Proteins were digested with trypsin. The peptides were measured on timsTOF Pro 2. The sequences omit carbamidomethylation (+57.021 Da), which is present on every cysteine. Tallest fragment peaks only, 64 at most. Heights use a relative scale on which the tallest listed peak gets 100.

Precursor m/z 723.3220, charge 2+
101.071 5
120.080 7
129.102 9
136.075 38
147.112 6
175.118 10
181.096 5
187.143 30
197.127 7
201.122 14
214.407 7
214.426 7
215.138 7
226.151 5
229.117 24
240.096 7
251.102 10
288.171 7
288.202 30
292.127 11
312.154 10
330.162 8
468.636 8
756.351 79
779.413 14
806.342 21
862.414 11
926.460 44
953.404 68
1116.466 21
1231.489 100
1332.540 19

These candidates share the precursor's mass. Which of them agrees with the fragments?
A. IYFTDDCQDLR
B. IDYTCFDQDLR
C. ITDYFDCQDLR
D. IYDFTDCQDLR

C. b and y ions with a match: 4 for A, 5 for B, 9 for C and 4 for D.

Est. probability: 0.99
Assigned peaks: Imm-Q at 101.071, Imm-F at 120.080, Imm-Y at 136.075, y1 at 175.118, a2 at 187.143, b2-H2O at 197.127, int(DL-CO) at 201.122, b2 at 215.138, int(DL) at 229.117, y2 at 288.202, b3-H2O at 312.154, b3 at 330.162, y6 at 806.342, y7 at 953.404, y8 at 1116.466, y9 at 1231.489, y10 at 1332.540